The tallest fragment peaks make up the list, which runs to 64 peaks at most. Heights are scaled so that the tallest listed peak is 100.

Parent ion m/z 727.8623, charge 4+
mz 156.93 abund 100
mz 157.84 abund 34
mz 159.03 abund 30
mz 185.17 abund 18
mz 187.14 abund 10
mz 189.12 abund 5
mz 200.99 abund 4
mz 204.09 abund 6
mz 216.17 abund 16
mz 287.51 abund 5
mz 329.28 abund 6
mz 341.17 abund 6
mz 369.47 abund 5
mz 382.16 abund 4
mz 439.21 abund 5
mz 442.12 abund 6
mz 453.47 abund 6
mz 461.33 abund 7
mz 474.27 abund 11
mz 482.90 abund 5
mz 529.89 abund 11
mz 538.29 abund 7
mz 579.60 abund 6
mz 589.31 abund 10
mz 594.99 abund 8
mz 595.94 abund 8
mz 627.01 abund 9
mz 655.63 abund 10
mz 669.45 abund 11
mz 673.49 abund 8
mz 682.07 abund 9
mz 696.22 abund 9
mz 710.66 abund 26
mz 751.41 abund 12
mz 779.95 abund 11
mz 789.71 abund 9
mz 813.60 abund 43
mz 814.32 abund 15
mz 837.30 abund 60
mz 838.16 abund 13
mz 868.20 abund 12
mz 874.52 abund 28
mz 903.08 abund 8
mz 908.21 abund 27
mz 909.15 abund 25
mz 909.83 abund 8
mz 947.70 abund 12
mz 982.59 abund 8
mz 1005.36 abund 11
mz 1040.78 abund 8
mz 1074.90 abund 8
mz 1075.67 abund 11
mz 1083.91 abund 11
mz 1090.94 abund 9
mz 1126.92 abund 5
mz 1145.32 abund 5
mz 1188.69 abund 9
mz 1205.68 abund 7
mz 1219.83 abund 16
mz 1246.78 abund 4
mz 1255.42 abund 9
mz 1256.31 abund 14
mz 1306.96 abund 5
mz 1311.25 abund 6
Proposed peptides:
#1 ALSQAGEATAGHPEEATVIQAESQAKEGK - 99%
Theoretical neutral mass: 2907.4210 Da; Precursor mass error: -0.3 ppm; Share of listed intensity explained: 35%; Bond coverage: 13 of 28; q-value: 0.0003
Explained peaks: 185.17 [b2]; 187.14 [y2-NH3]; 204.09 [y2]; 382.16 [b4-H2O]; 453.47 [b5-H2O]; 461.33 [y4]; 474.27 [y9^2]; 538.29 [y10^2]; 594.99 [y11^2]; 813.60 [y24^3]; 837.30 [y25^3]; 908.21 [y17^2]; 947.70 [y9]; 1005.36 [y19^2]; 1040.78 [y20^2]; 1075.67 [y10]; 1090.94 [y21^2]; 1126.92 [y22^2]; 1188.69 [y11]; 1219.83 [y24^2]; 1255.42 [y25^2]

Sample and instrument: Sample source (organism): Mus musculus. Experimental condition: strain: Swiss; material: brain synaptic membrane fraction; time: postnatal day 15. The peptides come from proteins digested with trypsin. How were the spectra acquired? On Orbitrap Fusion, using HCD. Expect fragment mass errors of up to 0.5 m/z.